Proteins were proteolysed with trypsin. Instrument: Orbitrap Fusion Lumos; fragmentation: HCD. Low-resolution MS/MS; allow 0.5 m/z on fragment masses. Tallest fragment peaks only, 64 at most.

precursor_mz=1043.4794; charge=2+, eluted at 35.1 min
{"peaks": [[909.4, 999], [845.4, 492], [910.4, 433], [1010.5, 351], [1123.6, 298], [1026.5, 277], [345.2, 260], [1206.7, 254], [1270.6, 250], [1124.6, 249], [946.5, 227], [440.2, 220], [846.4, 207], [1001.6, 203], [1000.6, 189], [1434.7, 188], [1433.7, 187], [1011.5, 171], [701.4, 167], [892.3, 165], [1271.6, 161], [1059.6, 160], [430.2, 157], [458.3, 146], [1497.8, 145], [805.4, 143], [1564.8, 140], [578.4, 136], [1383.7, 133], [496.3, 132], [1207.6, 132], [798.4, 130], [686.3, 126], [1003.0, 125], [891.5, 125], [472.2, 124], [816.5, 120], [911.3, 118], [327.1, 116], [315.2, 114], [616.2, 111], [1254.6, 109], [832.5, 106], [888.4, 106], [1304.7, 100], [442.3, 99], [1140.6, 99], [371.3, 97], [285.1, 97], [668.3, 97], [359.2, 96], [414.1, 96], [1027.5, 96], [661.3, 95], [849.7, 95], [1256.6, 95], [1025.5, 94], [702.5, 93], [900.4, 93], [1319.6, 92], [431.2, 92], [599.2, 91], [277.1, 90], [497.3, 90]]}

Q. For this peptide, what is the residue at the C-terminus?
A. K (lysine).

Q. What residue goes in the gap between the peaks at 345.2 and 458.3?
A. They sit 113.1 apart, and that matches leucine or isoleucine (L/I) (residue mass 113.1).

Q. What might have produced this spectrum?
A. SEAGLMNLM[+15.9949]LTPSM[+15.9949]NTSEK (0.99)

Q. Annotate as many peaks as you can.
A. 327.1 b4-H2O, 345.2 b4, 430.2 a5, 440.2 b5-H2O, 458.3 b5, 578.4 y5, 686.3 b7-NH3, 798.4 b8-H2O, 816.5 b8, 909.4 y8, 910.4 y8 isotope, 946.5 b9-NH3, 1010.5 y9, 1011.5 y9 isotope, 1059.6 b10-NH3, 1123.6 y10, 1124.6 y10 isotope, 1256.6 b12-H2O, 1270.6 y11, 1271.6 y11 isotope, 1383.7 y12, 1497.8 y13

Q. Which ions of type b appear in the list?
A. b4, b5 and b8.

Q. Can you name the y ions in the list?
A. y5, y8, y9, y10, y11, y12 and y13.

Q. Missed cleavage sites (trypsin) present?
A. Count: 0.